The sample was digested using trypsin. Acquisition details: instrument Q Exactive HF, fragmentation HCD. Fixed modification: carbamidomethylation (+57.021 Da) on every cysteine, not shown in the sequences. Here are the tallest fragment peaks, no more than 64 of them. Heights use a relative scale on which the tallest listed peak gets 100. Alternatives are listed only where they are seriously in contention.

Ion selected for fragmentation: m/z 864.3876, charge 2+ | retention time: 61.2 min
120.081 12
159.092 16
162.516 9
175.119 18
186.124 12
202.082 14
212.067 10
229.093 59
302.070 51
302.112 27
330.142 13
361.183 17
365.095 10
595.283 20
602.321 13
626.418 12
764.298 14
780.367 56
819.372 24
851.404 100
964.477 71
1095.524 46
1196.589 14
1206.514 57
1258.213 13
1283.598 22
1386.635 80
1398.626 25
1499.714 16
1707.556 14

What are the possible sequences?
NNTDSTMLANASTTMR (confidence 0.99)

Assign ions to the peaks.
y1 at 175.12 | y5 at 595.28 | y7 at 780.37 | y8 at 851.40 | y9 at 964.48 | y10 at 1095.52 | y11 at 1196.59 | y12 at 1283.60 | y13 at 1398.63 | b2 at 229.09 | b3 at 330.14 | b7 at 764.30 | b2-NH3 at 212.07